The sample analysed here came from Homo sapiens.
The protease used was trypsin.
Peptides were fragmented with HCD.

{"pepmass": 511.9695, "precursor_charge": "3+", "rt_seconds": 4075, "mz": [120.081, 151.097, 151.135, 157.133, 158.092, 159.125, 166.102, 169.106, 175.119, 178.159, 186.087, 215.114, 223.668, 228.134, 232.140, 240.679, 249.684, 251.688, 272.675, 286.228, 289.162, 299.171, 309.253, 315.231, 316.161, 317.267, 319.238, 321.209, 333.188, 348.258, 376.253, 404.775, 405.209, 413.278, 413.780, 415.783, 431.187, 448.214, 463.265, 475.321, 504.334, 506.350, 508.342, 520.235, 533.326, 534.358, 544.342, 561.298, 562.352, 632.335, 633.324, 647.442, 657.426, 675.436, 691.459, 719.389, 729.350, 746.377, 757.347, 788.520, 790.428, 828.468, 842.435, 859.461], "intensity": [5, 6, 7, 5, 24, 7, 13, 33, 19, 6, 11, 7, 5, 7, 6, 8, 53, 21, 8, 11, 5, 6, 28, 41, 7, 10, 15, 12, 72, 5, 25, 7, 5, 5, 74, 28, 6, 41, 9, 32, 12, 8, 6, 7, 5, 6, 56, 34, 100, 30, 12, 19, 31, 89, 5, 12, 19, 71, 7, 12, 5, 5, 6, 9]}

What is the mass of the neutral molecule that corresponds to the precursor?
Neutral mass = 3 × (m/z − 1.00728) = 1532.887 Da.

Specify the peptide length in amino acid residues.
A total of 12 residues.

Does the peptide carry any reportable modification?
Yes, as follows: a TMTpro tag on the N-terminus.

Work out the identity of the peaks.
175.119 y1 +R
232.140 y2 +G
333.188 y3 +T
448.214 y4 +D
561.298 y5 +I
632.335 y6 +A
746.377 y7 +N
859.461 y8 +I
376.253 b1 +[+304.2071]-A
475.321 b2 +V
562.352 b3 +S
675.436 b4 +L
788.520 b5 +I
158.092 y1-NH3
215.114 y2-NH3
316.161 y3-NH3
431.187 y4-NH3
729.350 y7-NH3
842.435 y8-NH3
544.342 b3-H2O
657.426 b4-H2O
348.258 a1
534.358 a3
647.442 a4
186.087 NA internal
228.134 IN internal
299.171 INA internal
413.278 VSLI internal

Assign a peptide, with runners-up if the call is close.
[+304.2071]-AVSLINAIDTGR
Confidence: 99%

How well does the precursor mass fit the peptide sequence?
+1.3 ppm, based on a calculated m/z of 511.9688.

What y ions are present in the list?
y1, y2, y3, y4, y5, y6, y7 and y8.

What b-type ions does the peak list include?
b1, b2, b3, b4 and b5.

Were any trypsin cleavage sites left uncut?
Zero.